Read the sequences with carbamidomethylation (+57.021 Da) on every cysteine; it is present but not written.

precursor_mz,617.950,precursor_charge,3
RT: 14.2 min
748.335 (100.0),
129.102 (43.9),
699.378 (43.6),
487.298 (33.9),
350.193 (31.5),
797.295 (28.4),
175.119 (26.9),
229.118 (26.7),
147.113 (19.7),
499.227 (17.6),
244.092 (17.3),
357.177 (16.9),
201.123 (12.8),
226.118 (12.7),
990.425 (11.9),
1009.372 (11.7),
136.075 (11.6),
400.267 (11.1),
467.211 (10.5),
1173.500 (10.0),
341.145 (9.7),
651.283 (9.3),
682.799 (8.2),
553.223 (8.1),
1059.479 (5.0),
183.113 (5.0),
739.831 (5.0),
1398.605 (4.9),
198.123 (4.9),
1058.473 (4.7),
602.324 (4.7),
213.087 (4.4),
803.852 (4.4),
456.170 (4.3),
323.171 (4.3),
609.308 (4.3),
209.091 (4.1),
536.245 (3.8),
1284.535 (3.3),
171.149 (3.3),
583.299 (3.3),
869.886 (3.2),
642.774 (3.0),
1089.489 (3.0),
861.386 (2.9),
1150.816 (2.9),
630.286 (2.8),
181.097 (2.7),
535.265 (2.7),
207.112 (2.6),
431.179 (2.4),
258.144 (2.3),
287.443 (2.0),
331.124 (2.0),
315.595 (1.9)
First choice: LDQPPQDDEDPDSPKR [0.99]
Monoisotopic mass: 1850.8282 Da
Matched intensity: 68%
Bonds covered: 12 of 15
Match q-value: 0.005
Species: Bos taurus
Observed mass: 1850.828 Da
Termini: one end was not made by the enzyme
Residues whose order the peaks leave open: D8-D10, P14-K15
Matched peaks: 175.119: y1, 198.123: int QP-CO, 201.123: a2, 213.087: int DP, 226.118: int QP, 229.118: b2, 244.092: int DQ, 323.171: int QPP, 341.145: int DQP, 350.193: y6 2+, 357.177: b3, 400.267: y3, 456.170: int PQDD, 487.298: y4, 499.227: y13 3+, 553.223: int PPQDD, 602.324: y5, 642.774: y11-NH3 2+, 651.283: y11 2+, 699.378: y6, 748.335: y13 2+, 803.852: y14-NH3 2+, 869.886: y15 2+, 1058.473: y9, 1059.479: y9 13C, 1173.500: y10, 1284.535: y11-NH3, 1398.605: y12

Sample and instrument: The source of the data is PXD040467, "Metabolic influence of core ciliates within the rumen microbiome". The biological material was derived from Bos taurus. Genome-centric metaproteomics of rumen fluid from lactating dairy cows and goats fed a control hay/concentrate diet or a diet supplemented with corn oil and wheat starch, which lowers methane emission. The study asks what metabolic niches rumen ciliate protozoa occupy relative to bacteria and how diet shifts them; an independent bull feeding dataset was used for validation. The proteins underwent trypsin digestion. Instrument = Q Exactive HF.